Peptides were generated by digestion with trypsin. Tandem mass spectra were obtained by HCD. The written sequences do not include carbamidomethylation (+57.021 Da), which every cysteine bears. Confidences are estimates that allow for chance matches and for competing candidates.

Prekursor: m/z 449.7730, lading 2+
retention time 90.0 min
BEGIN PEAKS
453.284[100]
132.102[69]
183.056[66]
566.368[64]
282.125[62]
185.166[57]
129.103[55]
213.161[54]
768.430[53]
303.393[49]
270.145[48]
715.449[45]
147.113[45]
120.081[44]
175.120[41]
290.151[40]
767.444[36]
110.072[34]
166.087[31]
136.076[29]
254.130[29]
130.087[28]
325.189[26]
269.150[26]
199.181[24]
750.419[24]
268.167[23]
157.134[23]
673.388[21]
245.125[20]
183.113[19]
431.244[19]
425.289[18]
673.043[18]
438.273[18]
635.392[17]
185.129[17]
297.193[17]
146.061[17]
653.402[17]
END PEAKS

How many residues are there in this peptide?
Peptide length = 9 residues.

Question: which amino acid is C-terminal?
Residue: leucine or isoleucine (L/I).

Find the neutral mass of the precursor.
The m/z less the proton mass (1.00728), all multiplied by 2, is 897.531 Da.

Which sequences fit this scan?
KGPAVLSNL
Estimated probability: 98%
Competing matches: none found

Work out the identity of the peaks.
y1+ +L 132.102
b5+ 453.284
b6+ +L 566.368
b7+ +S 653.402
b8+ +N 767.444
b7-H2O+ 635.392
b8-NH3+ 750.419
a5+ 425.289
int. PAV 268.167
int. GPAV 325.189

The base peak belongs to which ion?
m/z 453.284, ion b5+, the first 5 residues (KGPAV), charge 1+.

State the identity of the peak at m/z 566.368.
That's b6+ at m/z 566.368, in other words the first 6 residues (KGPAVL), charge 1+.